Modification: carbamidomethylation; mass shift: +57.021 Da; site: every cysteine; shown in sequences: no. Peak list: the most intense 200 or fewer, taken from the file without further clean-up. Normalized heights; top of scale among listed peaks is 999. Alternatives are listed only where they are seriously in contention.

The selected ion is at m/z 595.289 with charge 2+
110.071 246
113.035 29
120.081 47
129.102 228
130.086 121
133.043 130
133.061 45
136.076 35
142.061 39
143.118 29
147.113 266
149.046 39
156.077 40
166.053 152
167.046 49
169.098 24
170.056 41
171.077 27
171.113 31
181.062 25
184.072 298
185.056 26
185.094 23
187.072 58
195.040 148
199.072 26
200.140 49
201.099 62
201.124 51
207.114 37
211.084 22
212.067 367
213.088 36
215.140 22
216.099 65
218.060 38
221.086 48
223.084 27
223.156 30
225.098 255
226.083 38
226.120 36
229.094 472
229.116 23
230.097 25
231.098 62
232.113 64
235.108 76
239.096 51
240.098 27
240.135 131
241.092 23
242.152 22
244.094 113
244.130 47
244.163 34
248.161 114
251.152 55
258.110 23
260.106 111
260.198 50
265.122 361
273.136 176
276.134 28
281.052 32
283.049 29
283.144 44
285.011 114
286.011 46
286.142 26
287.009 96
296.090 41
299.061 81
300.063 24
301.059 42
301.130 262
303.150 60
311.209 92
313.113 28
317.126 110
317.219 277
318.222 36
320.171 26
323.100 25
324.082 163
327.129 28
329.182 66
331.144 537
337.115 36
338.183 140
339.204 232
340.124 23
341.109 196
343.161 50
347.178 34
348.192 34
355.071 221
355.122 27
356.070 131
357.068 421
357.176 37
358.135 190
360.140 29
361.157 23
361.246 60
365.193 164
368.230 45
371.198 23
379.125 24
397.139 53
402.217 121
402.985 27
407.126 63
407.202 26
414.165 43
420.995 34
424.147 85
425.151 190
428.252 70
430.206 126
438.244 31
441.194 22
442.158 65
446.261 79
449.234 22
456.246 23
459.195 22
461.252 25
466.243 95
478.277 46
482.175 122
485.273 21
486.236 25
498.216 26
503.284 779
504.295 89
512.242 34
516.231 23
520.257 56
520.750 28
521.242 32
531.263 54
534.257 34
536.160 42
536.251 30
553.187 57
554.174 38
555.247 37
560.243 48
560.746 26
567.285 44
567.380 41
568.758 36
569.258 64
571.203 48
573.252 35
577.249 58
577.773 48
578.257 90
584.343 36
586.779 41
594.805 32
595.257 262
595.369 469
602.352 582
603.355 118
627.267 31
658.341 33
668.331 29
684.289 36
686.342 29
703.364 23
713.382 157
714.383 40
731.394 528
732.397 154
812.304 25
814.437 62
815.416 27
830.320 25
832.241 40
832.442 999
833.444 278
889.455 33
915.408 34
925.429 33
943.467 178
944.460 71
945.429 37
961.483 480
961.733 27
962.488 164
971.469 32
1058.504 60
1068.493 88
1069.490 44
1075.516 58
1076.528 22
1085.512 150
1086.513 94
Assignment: NNETEVGEGIK
Confidence in the match: confident
Other candidates: -
Mods: none; Formula: C48H80N14O21; Calculated monoisotopic mass: 1188.5622 Da; Explained intensity: 42%; Protein match: aldose reductase (akr1b1.2, Q1JPZ2); Protein positions: 50-60; Organism: Danio rerio; Neutral mass: 1188.563 Da; Residues whose order the peaks leave open: none
Fragment annotation:
| m/z | ion |
|---|---|
| 129.102 | y1-18 |
| 130.086 | y1-17 |
| 143.118 | internal-GI-28 |
| 147.113 | y1 |
| 171.113 | internal-GI |
| 187.072 | internal-GE |
| 201.099 | a2 |
| 201.124 | internal-EV-28 |
| 211.084 | b2-18 |
| 212.067 | b2-17 |
| 213.088 | internal-ET-18 |
| 216.099 | internal-NE-28 |
| 226.083 | internal-NE-18 |
| 229.094 | b2 |
| 229.116 | internal-EV |
| 230.097 | b2+i |
| 231.098 | internal-ET |
| 244.094 | internal-NE |
| 260.198 | y2 |
| 286.142 | internal-EVG |
| 317.219 | y3 |
| 318.222 | y3+i |
| 340.124 | b3-18 |
| 341.109 | b3-17 |
| 343.161 | internal-VGEG |
| 357.176 | internal-GEGI |
| 358.135 | b3 |
| 360.140 | internal-ETE |
| 428.252 | y4-18 |
| 442.158 | b4-17 |
| 446.261 | y4 |
| 485.273 | y5-18 |
| 503.284 | y5 |
| 571.203 | b5-17 |
| 584.343 | y6-18 |
| 586.779 | prec-17^2 |
| 602.352 | y6 |
| 603.355 | y6+i |
| 713.382 | y7-18 |
| 714.383 | y7-18+i |
| 731.394 | y7 |
| 732.397 | y7+i |
| 814.437 | y8-18 |
| 815.416 | y8-17 |
| 832.442 | y8 |
| 833.444 | y8+i |
| 943.467 | y9-18 |
| 961.483 | y9 |
| 962.488 | y9+i |
| 1058.504 | y10-17 |

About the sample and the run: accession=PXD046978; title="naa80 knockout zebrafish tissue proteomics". Source species: Danio rerio. Sample details: material: gut; genotype: wild type. Cleavage enzyme: trypsin. The mass spectrometer used was Orbitrap Exploris 480, with HCD as the fragmentation method.